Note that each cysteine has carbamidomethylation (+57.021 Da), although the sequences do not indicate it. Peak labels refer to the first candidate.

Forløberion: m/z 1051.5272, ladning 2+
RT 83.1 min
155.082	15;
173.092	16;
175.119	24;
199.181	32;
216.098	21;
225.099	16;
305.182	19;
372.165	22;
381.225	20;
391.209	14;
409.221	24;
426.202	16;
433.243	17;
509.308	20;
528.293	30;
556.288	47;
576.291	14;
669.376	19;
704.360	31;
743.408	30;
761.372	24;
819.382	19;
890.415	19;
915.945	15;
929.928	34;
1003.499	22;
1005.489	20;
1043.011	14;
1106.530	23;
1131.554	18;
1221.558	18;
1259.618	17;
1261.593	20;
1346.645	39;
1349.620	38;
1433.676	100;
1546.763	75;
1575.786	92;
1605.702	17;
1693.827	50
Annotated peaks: 175.12 (y1 +R) | 576.29 (y4 +SWQ) | 761.37 (y6 +NA) | 890.42 (y7 +E) | 1003.50 (y8 +L) | 1131.55 (y9 +Q) | 1259.62 (y10 +Q) | 1346.65 (y11 +S) | 1433.68 (y12 +S) | 1546.76 (y13 +L) | 1693.83 (y14 +F) | 915.95 (y15^2 +H) | 409.22 (b4) | 556.29 (b5 +F) | 669.38 (b6 +L) | 391.21 (b4-H2O) | 381.23 (a4) | 528.29 (a5) | 1043.01 (precursor-NH3^2) | 216.10 (internal SQ) | 225.10 (internal SH) | 372.17 (internal SHF)
Candidates, best first:
1. ALSHFLSSQQLENASWQR: 99%
PTMs: none
Theoretical neutral mass: 2101.0341 Da
Share of listed intensity explained: 57%
Protein: LLGL scribble cell polarity complex component 2 (Llgl2, Q3TJ91)
Organism: Mus musculus
Stretches of unproven order: A1-S3, N13-A14, S15-Q17

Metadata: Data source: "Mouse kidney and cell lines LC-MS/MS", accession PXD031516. Material from Mus musculus was analysed. Conditions of this sample: genotype: wild type. Digest: trypsin. Peptide fragmentation: HCD.